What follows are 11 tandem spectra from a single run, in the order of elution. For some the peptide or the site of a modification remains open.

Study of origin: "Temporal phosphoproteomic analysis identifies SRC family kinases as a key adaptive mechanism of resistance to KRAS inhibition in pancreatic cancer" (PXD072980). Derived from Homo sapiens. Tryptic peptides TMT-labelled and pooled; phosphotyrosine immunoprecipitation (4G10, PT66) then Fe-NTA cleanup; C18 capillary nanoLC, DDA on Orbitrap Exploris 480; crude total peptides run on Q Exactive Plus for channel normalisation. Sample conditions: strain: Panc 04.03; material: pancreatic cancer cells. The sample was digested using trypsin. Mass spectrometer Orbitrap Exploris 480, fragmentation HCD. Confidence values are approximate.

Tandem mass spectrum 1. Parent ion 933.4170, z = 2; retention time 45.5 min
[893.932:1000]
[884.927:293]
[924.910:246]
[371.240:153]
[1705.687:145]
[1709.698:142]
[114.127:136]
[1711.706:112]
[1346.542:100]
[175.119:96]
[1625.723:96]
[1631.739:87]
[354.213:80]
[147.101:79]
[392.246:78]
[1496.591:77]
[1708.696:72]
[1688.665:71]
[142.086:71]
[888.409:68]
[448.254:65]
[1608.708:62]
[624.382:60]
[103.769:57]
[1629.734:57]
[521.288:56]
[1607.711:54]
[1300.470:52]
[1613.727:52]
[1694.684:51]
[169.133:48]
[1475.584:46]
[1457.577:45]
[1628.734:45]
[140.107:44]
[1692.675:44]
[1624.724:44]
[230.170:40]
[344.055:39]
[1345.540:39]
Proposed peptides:
  (+304.21)-SEGTY(+79.97)C(+57.02)C(+57.02)GPVPVR, probability 90%
PTMs: a TMTpro tag on the N-terminus, phosphorylation on Y5, carbamidomethylation on C6 and carbamidomethylation on C7 | Cleavages seen: 5 of 12 | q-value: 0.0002 | From protein: Protein-glutamine gamma-glutamyltransferase 2 (TGM2, P21980)
Annotation: y1+ 175.119, y3-NH3+ 354.213, y3+ 371.240, b1+ 392.246, b2+ 521.288, y6+ 624.382, y11+ 1345.540

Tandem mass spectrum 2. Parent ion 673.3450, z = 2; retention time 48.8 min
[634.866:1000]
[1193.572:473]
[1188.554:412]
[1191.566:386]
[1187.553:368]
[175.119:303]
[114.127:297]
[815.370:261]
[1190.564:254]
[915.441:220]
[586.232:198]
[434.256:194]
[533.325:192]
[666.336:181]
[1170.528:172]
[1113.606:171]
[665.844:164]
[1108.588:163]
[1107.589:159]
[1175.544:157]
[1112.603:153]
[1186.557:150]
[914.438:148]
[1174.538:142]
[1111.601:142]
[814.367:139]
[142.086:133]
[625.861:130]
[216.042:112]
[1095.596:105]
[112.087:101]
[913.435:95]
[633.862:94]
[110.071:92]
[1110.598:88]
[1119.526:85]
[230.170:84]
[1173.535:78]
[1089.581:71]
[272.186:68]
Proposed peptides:
  (+304.21)-EVPIY(+79.97)ANR, probability 90%
PTMs: a TMTpro tag on the N-terminus and phosphorylation on Y5 | Cleavages seen: 3 of 7 | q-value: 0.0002 | From protein: Disintegrin and metalloproteinase domain-containing protein 9 (ADAM9, Q13443)
Annotation: immonium R-NH3 112.087, y1+ 175.119, immonium Y(ph) 216.042, b1+ 434.256, b2+ 533.325

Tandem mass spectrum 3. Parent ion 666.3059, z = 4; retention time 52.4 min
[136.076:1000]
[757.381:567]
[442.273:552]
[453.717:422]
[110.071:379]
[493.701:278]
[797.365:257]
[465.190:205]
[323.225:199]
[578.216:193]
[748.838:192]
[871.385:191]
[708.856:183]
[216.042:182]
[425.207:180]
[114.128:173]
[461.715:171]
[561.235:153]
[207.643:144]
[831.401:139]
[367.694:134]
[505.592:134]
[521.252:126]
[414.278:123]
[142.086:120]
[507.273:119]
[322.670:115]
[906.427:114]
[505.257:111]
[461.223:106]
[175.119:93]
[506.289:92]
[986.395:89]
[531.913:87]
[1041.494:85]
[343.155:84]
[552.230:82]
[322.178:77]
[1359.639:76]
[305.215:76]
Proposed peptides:
  (+304.21)-SNHYDPEEDEEYY(+79.97)RK(+304.21), probability 35%
  (+304.21)-SNHYDPEEDEEY(+79.97)YRK(+304.21), probability 20%
The site of the modification is ambiguous.
Annotation, taking the likeliest candidate: immonium H 110.071, immonium Y 136.076, immonium Y(ph) 216.042, tag ion 305.215, b3++ 322.178, b5++ 461.223, b2+ 506.289, y10++ 871.385

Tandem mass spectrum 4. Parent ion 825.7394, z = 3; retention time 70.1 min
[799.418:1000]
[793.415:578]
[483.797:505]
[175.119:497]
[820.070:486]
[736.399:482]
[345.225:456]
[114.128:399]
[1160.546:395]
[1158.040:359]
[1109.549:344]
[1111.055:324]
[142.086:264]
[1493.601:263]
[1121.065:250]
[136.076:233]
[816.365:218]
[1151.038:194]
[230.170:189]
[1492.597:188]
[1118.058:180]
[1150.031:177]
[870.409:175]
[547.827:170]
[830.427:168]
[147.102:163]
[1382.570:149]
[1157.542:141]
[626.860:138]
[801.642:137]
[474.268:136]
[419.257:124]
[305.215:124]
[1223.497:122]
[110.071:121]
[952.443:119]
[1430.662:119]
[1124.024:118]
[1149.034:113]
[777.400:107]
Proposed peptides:
  (+304.21)-NK(+304.21)DQGTY(+79.97)EDYVEGLR, probability 65%
  (+304.21)-NK(+304.21)DQGTYEDY(+79.97)VEGLR, probability 30%
The site of the modification is ambiguous.
From protein: Myosin light polypeptide 6 (MYL6, P60660)
Annotation, taking the likeliest candidate: immonium Y 136.076, y1+ 175.119, tag ion 305.215, y3+ 345.225, b1+ 419.257, y4+ 474.268, b3++ 483.797, b4++ 547.827, b6++ 626.860, y6+ 736.399, prec-NH3+++ 820.070, b9++ 870.409, y9+ 1223.497, y12-NH3+ 1492.597, y12-NH3+ iso1 1493.601

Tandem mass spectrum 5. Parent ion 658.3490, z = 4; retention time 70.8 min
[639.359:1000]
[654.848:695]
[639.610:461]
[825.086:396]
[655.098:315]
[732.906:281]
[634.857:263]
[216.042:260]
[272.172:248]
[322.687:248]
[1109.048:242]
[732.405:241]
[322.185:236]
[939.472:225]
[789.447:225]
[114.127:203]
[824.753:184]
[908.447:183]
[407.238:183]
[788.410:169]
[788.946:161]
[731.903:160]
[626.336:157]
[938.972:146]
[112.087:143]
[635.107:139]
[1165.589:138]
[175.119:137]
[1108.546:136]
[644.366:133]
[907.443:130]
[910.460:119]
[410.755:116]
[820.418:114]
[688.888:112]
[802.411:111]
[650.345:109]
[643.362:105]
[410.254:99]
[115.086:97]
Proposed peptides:
  (+304.21)-LSSARPGGLGSSSLY(+79.97)GLGASRPR, probability 75%
Annotation: immonium R-NH3 112.087, y1+ 175.119, immonium Y(ph) 216.042, y2+ 272.172, y6++ 322.185, y8++ 407.238, b5++ 410.254, y6-NH3+ 626.336, y6+ 643.362, b11++ 644.366

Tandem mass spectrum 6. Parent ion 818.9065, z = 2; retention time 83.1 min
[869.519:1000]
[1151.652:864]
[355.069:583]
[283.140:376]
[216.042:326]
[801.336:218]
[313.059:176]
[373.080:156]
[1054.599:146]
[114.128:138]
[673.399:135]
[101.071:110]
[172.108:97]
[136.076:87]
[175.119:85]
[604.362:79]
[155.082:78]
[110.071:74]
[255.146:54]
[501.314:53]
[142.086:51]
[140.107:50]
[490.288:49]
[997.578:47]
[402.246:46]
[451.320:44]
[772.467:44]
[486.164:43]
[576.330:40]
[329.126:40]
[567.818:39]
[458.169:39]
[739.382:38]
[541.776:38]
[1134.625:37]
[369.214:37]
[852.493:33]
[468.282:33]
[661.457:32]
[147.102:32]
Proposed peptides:
  (+42.01)-SY(+79.97)IPGQPVTAVVQR, probability 99%
PTMs: acetylation on the N-terminus and phosphorylation on Y2 | Cleavages seen: 10 of 13 | From protein: Tax1-binding protein 3 (TAX1BP3, O14907)
Annotation: immonium Q 101.071, immonium Y 136.076, int PG 155.082, y1+ 175.119, immonium Y(ph) 216.042, int PGQ 283.140, b2-H2O+ 355.069, int PVTA 369.214, b2+ 373.080, y3+ 402.246, a3+ 458.169, int PVTAV 468.282, b3+ 486.164, y9-H2O++ 490.288, y4+ 501.314, y11-NH3++ 567.818, y11++ 576.330, y6+ 673.399, y7+ 772.467, y8-NH3+ 852.493, y8+ 869.519, y9+ 997.578, y10+ 1054.599, y11-NH3+ 1134.625, y11+ 1151.652

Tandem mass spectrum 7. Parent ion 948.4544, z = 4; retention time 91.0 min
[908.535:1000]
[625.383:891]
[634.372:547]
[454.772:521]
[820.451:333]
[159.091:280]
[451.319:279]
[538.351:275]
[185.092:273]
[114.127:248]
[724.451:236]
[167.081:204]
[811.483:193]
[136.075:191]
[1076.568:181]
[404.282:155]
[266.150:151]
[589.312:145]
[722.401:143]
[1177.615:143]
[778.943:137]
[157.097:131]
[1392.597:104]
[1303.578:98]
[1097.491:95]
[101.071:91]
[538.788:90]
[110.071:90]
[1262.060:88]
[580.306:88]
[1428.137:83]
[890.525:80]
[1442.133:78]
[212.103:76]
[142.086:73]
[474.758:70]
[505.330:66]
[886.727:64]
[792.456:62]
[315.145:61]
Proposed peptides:
  (+304.21)-VTEWQQTYTY(+79.97)DSGIHSGANTC(+57.02)VPSVSSK(+304.21), probability 65%
  (+304.21)-VTEWQQTY(+79.97)TYDSGIHSGANTC(+57.02)VPSVSSK(+304.21), probability 25%
The site of the modification is ambiguous.
From protein: Junction plakoglobin (JUP, P14923)
Annotation, taking the likeliest candidate: immonium Q 101.071, immonium H 110.071, immonium Y 136.075, int PS-CO 157.097, immonium W 159.091, int PS-H2O 167.081, int PS 185.092, int WQ 315.145, b1+ 404.282, y1+ 451.319, y6++ 454.772, b2+ 505.330, y2+ 538.351, y3+ 625.383, b3+ 634.372, y4+ 724.451, a4+ 792.456, y5+ 811.483, b4+ 820.451, y6-H2O+ 890.525, y6+ 908.535, b6+ 1076.568, b15++ 1097.491, b7+ 1177.615, b19++ 1262.060, b20-H2O++ 1303.578, b21++ 1392.597, b22++ 1442.133

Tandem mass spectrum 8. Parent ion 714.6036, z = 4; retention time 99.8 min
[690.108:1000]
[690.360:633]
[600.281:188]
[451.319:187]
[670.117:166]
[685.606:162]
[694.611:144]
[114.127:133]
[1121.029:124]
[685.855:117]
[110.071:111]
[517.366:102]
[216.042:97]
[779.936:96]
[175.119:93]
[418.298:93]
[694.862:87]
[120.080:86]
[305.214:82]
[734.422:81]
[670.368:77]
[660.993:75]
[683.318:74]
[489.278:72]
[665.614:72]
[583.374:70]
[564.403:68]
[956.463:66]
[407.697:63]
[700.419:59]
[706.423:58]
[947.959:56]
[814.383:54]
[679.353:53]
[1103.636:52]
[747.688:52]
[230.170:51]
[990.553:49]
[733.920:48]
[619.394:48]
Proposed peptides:
  (+304.21)-LVPTGPTHREPS(+79.97)PVRY(+79.97)DNLSR, probability 80%
Annotation: immonium H 110.071, y1+ 175.119, immonium Y(ph) 216.042, tag ion 305.214, b1+ 418.298, y4+ 489.278, b2+ 517.366, y9++ 600.281, y11-H3PO4++ 683.318, prec-H3PO4++++ 690.108, prec-H3PO4++++ iso1 690.360, b12-H3PO4++ 779.936, y19-H3PO4++ 1121.029

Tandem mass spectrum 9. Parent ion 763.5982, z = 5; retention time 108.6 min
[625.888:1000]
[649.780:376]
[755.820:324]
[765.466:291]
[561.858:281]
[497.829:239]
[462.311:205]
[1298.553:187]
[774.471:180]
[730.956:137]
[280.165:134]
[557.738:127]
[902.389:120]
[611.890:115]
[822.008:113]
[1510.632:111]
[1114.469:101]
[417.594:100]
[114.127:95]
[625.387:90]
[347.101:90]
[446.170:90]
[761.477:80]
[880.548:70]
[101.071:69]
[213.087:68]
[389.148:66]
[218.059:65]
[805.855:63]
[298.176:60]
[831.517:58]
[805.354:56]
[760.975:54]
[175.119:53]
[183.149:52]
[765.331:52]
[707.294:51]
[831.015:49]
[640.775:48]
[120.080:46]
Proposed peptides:
  (+304.21)-SK(+304.21)VAQQPLSLVGC(+57.02)EVVPDPSPDHLY(+79.97)SFR, probability 99%
PTMs: a TMTpro tag on the N-terminus, a TMTpro tag on K2, carbamidomethylation on C13 and phosphorylation on Y25 | Cleavages seen: 16 of 27 | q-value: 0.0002 | From protein: Actin filament-associated protein 1-like 2 (AFAP1L2, Q8N4X5)
Annotation: immonium Q 101.071, immonium F 120.080, y1+ 175.119, int PD 213.087, int GC(+57.02) 218.059, int PLS-H2O 280.165, int PLS 298.176, int GC(+57.02)E 347.101, int C(+57.02)EV 389.148, int VGC(+57.02)E 446.170, b3++ 462.311, b4++ 497.829, y8++ 557.738, b5++ 561.858, b6++ 625.888, y10-H2O++ 640.775, y10++ 649.780, y11++ 707.294, b8++ 730.956, y12++ 755.820, y5+ 765.331, b9-H2O++ 765.466, b9++ 774.471, y13++ 805.354, y13++ iso1 805.855, b10-H2O++ 822.008, b10++ 831.015, b10++ iso1 831.517, b11++ 880.548, y6+ 902.389, y8+ 1114.469, y10+ 1298.553, y12+ 1510.632

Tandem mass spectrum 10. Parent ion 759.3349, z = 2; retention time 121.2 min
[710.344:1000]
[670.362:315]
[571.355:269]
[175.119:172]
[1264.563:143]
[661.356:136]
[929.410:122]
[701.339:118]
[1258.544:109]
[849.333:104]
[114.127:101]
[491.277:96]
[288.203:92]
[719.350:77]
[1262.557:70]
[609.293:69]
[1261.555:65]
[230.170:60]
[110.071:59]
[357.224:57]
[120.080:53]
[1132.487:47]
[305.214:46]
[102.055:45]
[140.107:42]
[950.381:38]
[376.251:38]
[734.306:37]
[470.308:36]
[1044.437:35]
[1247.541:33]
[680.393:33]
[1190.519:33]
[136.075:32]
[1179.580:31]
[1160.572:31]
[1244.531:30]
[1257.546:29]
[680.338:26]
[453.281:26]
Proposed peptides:
  (+304.21)-ADY(+79.97)DTLS(+79.97)LR, probability 99%
PTMs: a TMTpro tag on the N-terminus, phosphorylation on Y3 and phosphorylation on S7 | Cleavages seen: 7 of 8 | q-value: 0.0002 | From protein: Plakophilin-3 (PKP3, Q9Y446)
Annotation: immonium Y 136.075, y1+ 175.119, y2+ 288.203, tag ion 305.214, y3-H3PO4+ 357.224, b1+ 376.251, y4-H3PO4+ 470.308, b2+ 491.277, y5-H3PO4+ 571.355, prec-H3PO4++ 710.344, b3+ 734.306, b4+ 849.333, y7-H3PO4+ 929.410, b5+ 950.381, y8-H3PO4+ 1044.437, b7-H3PO4+ 1132.487

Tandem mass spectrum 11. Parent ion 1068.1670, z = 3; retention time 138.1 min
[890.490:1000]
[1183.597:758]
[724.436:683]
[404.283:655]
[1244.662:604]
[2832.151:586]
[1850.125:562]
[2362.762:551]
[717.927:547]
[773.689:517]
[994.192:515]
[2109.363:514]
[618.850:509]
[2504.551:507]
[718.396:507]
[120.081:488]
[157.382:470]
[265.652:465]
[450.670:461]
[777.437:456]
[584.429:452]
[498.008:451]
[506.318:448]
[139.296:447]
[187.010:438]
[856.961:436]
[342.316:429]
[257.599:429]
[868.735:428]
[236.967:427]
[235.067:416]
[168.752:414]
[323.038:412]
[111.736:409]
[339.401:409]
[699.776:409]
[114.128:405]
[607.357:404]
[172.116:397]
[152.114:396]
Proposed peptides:
  (+304.21)-VTQEQY(+79.97)ELYC(+57.02)EMGSTFQLC(+57.02)K(+304.21), probability 50%
  (+304.21)-VTQEQYELY(+79.97)C(+57.02)EMGSTFQLC(+57.02)K(+304.21), probability 10%
The site of the modification is ambiguous.
Annotation, taking the likeliest candidate: immonium F 120.081, b1+ 404.283, y3+ 724.436, b5+ 890.490, y8+ 1244.662